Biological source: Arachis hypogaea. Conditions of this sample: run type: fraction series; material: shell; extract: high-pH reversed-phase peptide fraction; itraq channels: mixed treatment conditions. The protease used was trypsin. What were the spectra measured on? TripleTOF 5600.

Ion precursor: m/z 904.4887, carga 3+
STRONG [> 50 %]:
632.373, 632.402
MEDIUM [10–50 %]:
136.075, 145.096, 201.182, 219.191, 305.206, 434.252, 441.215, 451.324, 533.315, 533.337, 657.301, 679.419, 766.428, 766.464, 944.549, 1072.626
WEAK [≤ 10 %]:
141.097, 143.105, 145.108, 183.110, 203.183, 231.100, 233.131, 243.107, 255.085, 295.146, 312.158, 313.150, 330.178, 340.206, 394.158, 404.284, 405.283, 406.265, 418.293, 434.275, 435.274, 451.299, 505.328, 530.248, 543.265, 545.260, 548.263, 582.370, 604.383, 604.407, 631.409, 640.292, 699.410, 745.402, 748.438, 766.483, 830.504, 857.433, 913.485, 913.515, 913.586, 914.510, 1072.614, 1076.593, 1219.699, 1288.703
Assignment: (itraq8)-EVVPTNQFSVTEYFSPMK(itraq8) - firm
Modified residues: an iTRAQ 8-plex tag on the N-terminus and an iTRAQ 8-plex tag on K18
Calculated monoisotopic mass: 2710.4138 Da
Share of listed intensity explained: 47%
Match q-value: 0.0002
Stretches of unproven order: P4-T5, S9-E12
Identified fragments: 136.075 -> imm Y, 340.206 -> y3 2+, 406.265 -> a1, 434.252 -> b1, 441.215 -> PTNQ internal, 451.324 -> y1, 505.328 -> a2, 533.337 -> b2, 582.370 -> y2, 604.407 -> a3, 632.402 -> b3, 679.419 -> y3, 748.438 -> y4-H2O, 766.464 -> y4, 830.504 -> b5, 913.515 -> y5, 944.549 -> b6, 1072.614 -> b7, 1076.593 -> y6, 1219.699 -> b8, 1288.703 -> b9-H2O